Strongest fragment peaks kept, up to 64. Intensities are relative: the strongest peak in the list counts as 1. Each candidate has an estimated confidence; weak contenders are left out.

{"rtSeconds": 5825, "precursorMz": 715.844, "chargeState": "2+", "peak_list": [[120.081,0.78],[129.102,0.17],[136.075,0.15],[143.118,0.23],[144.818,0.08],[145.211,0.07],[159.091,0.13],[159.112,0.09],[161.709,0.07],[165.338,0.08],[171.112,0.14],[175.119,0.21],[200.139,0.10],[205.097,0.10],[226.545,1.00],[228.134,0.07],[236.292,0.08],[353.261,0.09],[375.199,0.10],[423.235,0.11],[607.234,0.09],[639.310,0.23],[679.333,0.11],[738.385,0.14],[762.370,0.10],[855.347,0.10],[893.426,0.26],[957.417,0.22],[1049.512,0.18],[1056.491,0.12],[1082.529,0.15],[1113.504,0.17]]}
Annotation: 175.119 (y1); 679.333 (y5); 957.417 (y7); 1056.491 (y8); 1113.504 (y9); 171.112 (b2); 375.199 (b4); 1049.512 (y9-CH4SO); 143.118 (a2); 120.081 (imm F)
Best hit: GLFGVMM(ox)EVFER
P(correct): 0.65
Could also be: GLFGVM(ox)MEVFER (0.35)
Positional isomers that this scan does not fully resolve.
Observed mass: 1429.673 Da

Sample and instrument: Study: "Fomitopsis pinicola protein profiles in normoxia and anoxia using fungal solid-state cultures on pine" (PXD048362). The biological source of the sample is Fomitopsis pinicola. Protein digestion was performed with trypsin. Instrument = Orbitrap Exploris 480.